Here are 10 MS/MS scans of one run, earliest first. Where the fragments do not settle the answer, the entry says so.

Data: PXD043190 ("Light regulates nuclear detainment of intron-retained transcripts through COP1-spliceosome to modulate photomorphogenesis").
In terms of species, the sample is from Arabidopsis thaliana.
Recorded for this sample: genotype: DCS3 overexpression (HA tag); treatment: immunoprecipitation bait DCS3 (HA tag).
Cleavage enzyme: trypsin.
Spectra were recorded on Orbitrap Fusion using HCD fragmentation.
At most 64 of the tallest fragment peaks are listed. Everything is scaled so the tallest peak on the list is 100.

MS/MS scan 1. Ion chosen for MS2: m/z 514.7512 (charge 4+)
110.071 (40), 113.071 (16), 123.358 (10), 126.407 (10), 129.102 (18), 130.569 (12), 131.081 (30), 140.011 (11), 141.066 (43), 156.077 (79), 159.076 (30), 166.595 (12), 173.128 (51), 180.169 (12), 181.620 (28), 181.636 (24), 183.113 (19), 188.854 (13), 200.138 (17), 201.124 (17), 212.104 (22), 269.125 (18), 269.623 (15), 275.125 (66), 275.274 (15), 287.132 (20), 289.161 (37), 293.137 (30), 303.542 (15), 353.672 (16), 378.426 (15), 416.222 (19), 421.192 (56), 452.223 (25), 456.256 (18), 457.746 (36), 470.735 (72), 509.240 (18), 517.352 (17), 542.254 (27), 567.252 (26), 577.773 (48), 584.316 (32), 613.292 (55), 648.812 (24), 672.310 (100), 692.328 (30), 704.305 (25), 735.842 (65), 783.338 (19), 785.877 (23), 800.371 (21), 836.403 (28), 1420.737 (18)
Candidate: not identified

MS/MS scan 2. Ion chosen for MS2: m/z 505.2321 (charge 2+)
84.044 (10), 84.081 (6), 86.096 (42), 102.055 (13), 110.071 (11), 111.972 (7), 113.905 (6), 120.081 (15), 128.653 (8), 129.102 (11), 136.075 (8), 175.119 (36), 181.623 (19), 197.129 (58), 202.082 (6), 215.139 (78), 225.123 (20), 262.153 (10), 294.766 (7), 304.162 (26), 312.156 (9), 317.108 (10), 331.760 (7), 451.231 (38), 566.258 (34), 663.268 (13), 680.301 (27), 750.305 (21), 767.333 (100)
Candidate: ELSNDFER (0.98)
Peak labels:
  84.044 imm(E-H2O)
  86.096 imm(L/I)
  102.055 a_1
  120.081 imm(F)
  175.119 y_1
  202.082 int SN
  215.139 a_2
  225.123 b_2-H2O
  304.162 y_2
  312.156 b_3-H2O
  317.108 int SND
  451.231 y_3
  566.258 y_4
  663.268 y_5-NH3
  680.301 y_5
  750.305 y_6-NH3
  767.333 y_6

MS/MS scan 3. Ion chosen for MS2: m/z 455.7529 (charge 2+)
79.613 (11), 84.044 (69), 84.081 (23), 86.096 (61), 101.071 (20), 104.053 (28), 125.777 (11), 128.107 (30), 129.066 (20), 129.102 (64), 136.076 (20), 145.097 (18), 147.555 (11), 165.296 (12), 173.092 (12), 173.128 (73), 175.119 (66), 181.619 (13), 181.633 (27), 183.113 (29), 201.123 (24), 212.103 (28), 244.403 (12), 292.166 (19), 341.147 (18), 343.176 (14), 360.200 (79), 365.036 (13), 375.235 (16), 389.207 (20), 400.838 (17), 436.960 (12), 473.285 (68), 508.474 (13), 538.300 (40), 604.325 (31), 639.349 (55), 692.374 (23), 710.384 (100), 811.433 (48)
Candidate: VTSTFSIR (0.80)
Peak labels:
  86.096 imm(L/I)
  173.128 a_2
  175.119 y_1
  183.113 b_2-H2O
  201.123 b_2
  375.235 y_3
  389.207 b_4
  692.374 y_6-H2O
  710.384 y_6
  811.433 y_7

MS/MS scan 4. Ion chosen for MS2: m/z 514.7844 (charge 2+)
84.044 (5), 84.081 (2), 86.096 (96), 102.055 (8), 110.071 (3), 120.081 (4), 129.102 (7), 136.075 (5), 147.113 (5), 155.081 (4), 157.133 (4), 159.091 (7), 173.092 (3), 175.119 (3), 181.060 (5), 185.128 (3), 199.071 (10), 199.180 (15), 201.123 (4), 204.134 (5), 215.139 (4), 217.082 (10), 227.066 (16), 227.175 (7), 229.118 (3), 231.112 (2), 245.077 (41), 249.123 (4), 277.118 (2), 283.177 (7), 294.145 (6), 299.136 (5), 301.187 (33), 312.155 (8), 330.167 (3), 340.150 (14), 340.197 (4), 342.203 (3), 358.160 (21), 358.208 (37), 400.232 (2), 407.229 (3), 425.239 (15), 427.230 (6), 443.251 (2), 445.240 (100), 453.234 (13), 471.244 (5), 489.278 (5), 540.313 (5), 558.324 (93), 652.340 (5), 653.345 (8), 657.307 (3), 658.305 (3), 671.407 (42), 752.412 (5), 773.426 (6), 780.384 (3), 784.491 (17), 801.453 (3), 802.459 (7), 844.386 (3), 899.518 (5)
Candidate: none found

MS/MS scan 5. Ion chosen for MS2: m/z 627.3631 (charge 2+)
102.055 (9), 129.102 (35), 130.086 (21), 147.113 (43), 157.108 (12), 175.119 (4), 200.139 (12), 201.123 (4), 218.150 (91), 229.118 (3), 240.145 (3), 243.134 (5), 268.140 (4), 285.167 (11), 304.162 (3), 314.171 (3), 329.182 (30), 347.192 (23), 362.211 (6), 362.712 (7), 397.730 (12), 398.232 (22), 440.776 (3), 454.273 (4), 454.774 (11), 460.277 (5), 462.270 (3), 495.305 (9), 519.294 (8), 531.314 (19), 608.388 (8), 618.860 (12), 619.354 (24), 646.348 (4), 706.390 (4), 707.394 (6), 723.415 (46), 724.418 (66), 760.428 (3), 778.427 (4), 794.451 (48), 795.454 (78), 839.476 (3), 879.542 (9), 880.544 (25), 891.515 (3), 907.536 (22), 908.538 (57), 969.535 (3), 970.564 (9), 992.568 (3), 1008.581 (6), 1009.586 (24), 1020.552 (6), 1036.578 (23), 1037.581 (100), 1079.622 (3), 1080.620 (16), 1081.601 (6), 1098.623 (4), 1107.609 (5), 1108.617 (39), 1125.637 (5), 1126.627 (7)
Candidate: SRTPAPIAIEAK (0.90)
Peak labels:
  102.055 imm(E)
  129.102 y_1-H2O
  130.086 y_1-NH3
  147.113 y_1
  200.139 y_2-H2O
  201.123 y_2-NH3
  218.150 y_2
  243.134 int IE
  314.171 int AIE
  329.182 y_3-H2O
  347.192 y_3
  362.211 b_7 2+
  362.712 y_7-NH3 2+
  397.730 b_8 2+
  398.232 y_8-NH3 2+
  454.273 b_9 2+
  460.277 y_4
  531.314 y_5
  706.390 b_7-NH3
  723.415 b_7
  724.418 y_7-NH3
  794.451 b_8
  795.454 y_8-NH3
  879.542 a_9
  907.536 b_9
  1008.581 a_10
  1036.578 b_10
  1079.622 a_11
  1107.609 b_11

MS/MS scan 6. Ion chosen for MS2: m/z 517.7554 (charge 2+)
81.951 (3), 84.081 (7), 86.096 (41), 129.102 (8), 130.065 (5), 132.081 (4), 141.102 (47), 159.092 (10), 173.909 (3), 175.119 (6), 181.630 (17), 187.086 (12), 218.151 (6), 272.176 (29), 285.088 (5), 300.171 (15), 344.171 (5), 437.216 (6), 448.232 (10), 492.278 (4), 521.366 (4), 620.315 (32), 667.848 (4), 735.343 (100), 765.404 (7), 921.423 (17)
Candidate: LWDTASWR (0.90)
Peak labels:
  86.096 imm(L/I)
  159.092 imm(W)
  175.119 y_1
  272.176 a_2
  300.171 b_2
  344.171 y_2-NH3
  448.232 y_3
  620.315 y_5
  735.343 y_6
  921.423 y_7

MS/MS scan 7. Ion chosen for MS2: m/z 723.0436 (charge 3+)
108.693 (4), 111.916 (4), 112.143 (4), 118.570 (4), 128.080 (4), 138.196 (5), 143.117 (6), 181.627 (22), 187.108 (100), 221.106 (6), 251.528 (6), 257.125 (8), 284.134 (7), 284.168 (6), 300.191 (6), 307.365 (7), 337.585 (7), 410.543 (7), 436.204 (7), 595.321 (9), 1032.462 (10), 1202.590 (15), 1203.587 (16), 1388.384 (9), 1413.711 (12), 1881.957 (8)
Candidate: no confident match

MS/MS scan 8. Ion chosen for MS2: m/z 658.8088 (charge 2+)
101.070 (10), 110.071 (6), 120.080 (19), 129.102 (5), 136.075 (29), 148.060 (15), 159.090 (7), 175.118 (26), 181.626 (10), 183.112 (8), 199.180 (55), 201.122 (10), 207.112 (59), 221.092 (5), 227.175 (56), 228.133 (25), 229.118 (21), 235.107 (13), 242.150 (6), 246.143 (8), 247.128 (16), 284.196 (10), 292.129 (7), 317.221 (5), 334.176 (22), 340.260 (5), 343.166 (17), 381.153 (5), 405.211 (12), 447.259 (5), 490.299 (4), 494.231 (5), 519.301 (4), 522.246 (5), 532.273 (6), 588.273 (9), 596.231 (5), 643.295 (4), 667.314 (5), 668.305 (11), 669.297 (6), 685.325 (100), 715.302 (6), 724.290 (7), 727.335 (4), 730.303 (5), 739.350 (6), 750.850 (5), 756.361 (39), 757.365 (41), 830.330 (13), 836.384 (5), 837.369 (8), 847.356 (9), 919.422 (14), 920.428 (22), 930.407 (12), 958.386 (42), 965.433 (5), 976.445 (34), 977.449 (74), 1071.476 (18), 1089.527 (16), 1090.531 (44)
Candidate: SFEDVHDQIQV (0.80)
Peak labels:
  101.070 imm(Q)
  110.071 imm(H)
  120.080 imm(F)
  207.112 a_2
  228.133 y_2-H2O
  229.118 y_2-NH3
  235.107 b_2
  246.143 y_2
  715.302 b_6
  830.330 b_7
  958.386 b_8
  1071.476 b_9

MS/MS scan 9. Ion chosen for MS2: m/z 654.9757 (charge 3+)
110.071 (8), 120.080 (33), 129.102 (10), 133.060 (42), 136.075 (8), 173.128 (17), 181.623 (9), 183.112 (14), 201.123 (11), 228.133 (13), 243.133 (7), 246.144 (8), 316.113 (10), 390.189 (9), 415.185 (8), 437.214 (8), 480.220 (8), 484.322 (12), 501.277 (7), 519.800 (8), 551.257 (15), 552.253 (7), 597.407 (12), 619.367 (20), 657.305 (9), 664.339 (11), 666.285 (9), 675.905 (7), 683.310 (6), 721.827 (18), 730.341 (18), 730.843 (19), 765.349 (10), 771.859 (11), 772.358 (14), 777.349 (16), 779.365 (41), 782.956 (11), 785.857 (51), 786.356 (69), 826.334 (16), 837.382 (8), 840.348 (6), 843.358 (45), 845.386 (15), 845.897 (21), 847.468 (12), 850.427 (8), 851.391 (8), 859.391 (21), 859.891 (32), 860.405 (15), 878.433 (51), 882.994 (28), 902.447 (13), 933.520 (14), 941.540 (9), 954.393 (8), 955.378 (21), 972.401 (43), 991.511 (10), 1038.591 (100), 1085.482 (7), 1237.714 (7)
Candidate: unknown

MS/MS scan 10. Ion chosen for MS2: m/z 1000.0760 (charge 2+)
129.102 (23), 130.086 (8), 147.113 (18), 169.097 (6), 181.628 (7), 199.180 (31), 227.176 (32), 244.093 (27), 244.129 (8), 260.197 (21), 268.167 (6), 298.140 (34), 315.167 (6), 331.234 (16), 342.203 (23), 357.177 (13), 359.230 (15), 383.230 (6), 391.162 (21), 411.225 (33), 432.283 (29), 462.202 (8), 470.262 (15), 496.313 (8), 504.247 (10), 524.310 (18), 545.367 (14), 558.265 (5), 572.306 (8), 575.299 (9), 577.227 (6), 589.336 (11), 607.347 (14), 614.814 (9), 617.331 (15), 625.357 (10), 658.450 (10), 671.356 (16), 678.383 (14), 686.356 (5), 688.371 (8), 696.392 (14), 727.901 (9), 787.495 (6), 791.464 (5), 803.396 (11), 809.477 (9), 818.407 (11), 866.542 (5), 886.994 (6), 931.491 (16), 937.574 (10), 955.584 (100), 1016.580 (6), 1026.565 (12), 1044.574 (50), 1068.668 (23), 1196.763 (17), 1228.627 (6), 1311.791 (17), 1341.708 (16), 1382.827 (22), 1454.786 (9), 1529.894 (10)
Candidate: no peptide assigned